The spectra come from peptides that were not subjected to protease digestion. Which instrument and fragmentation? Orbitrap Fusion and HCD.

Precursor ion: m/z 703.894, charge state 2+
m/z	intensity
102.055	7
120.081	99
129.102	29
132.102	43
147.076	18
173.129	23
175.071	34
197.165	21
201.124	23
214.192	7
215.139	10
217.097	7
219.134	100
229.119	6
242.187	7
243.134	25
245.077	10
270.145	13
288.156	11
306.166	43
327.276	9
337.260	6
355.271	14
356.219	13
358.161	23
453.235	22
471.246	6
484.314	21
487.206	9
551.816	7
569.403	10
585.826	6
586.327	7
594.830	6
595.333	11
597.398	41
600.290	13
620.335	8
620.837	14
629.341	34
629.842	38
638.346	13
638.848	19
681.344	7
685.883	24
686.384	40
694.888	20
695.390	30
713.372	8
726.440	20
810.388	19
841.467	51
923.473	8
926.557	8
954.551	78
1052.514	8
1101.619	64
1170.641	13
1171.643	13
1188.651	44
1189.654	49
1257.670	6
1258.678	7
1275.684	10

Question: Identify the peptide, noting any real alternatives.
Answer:
1. KILEIEDLFSSL 99%

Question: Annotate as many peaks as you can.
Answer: 219.134 y2, 120.081 immonium F, 954.551 b8, 1101.619 b9, 841.467 b7, 1189.654 b10 isotope, 1188.651 b10, 132.102 y1, 306.166 y3, 597.398 b5, 629.842 b11-H2O++ isotope, 175.071 internal-SS, 629.341 b11-H2O++, 695.390 precursor-H2O++ isotope, 243.134 internal-LE, 358.161 internal-IED, 201.124 y2-H2O, 453.235 y4, 484.314 b4, 726.440 b6, 694.888 precursor-H2O++, 638.848 b11++ isotope, 810.388 y7, 147.076 internal-SS-CO, 355.271 b3, 638.346 b11++, 1171.643 b10-H2O isotope, 1170.641 b10-H2O, 356.219 internal-ILE, 288.156 y3-H2O, 245.077 internal-ED, 215.139 internal-LE-CO, 1275.684 b11, 569.403 a5, 327.276 a3, 487.206 internal-EIED, 923.473 y8, 926.557 a8, 1052.514 y9, 102.055 immonium E, 1258.678 b11-H2O isotope, 214.192 a2, 242.187 b2, 681.344 y6, 586.327 b10-H2O++ isotope, 1257.670 b11-H2O, 337.260 b3-H2O, 229.119 internal-DL, 471.246 internal-IEDL, 594.830 b10++, 585.826 b10-H2O++

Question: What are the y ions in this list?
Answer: y1, y2, y3, y4, y6, y7, y8 and y9.